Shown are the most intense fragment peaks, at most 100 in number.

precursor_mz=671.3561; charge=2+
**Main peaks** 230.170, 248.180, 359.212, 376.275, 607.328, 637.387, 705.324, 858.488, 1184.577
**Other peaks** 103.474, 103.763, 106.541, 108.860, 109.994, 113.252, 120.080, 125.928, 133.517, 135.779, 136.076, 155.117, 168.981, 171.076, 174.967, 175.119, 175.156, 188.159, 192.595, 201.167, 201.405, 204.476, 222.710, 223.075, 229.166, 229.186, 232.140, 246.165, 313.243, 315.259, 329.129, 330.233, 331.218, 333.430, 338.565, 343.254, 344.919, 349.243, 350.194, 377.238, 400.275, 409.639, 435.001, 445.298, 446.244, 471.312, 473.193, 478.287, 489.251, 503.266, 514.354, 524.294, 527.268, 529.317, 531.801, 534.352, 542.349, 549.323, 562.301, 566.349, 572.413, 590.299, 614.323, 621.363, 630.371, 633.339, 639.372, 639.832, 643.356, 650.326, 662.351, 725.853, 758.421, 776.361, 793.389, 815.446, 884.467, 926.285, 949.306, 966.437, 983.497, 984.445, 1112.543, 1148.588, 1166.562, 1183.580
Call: (+229.16)-ESGSDAW(+3.99)K(+229.16) (confidence 90%)
Modifications: a TMT 6/10/11-plex tag on the N-terminus, oxidation to kynurenine on W7 and a TMT 6/10/11-plex tag on K8
Molecular formula: C52[13C]8H94N12[15N]2O20
Bond coverage: 7 of 7
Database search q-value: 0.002
Source protein: Alpha-aminoadipic semialdehyde dehydrogenase (Aldh7a1, Q9DBF1)
Matched peaks: 376.28 -> y1; 566.35 -> y2; 637.39 -> y3; 983.50 -> y7; 359.21 -> b1; 446.24 -> b2; 503.27 -> b3; 590.30 -> b4; 705.32 -> b5; 776.36 -> b6; 966.44 -> b7; 549.32 -> y2-NH3; 331.22 -> a1; 562.30 -> a4; 662.35 -> prec-H2O 2+; 230.17 -> whole tag

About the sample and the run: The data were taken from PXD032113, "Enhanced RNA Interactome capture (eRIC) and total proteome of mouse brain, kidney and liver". The sample was sourced from Mus musculus. Sample conditions: strain: C57BL/6J; genotype: wild type. For digestion, trypsin was used. The instrument used was Orbitrap Fusion Lumos.